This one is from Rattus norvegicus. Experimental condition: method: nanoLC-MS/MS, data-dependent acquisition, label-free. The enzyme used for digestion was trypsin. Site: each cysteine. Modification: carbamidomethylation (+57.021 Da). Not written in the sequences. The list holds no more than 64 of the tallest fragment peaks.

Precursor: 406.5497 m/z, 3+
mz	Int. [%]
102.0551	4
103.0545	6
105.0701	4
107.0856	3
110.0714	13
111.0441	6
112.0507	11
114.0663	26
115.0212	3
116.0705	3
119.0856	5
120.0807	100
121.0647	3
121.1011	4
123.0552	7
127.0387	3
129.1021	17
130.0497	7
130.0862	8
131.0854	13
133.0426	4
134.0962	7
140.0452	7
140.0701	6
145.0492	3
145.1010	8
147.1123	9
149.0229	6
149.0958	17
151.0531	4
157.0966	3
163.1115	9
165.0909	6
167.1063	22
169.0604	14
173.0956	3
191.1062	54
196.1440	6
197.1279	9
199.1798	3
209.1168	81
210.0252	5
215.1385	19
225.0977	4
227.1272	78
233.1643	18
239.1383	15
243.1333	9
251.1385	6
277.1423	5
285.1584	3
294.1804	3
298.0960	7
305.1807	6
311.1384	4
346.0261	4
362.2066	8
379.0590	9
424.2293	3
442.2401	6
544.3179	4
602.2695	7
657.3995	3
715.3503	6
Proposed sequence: FLELLCHSAK (prob. 0.99)
Mods: only the fixed ones | Theoretical neutral mass: 1216.6274 Da | Matched intensity: 28% | Bond coverage: 5 of 9 | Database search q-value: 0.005 | Organism: Rattus norvegicus | Neutral mass: 1216.627 Da | Residues whose order the peaks leave open: F1-L4, S8-A9
Annotation: [(102.0551, "E immonium"), (110.0714, "H immonium"), (120.0807, "F immonium"), (129.1021, "y1-H2O"), (130.0862, "y1-NH3"), (133.0426, "C(cam) immonium"), (147.1123, "y1"), (233.1643, "a2"), (305.1807, "y3"), (362.2066, "a3"), (424.2293, "y4-H2O"), (442.2401, "y4"), (602.2695, "y5"), (715.3503, "y6")]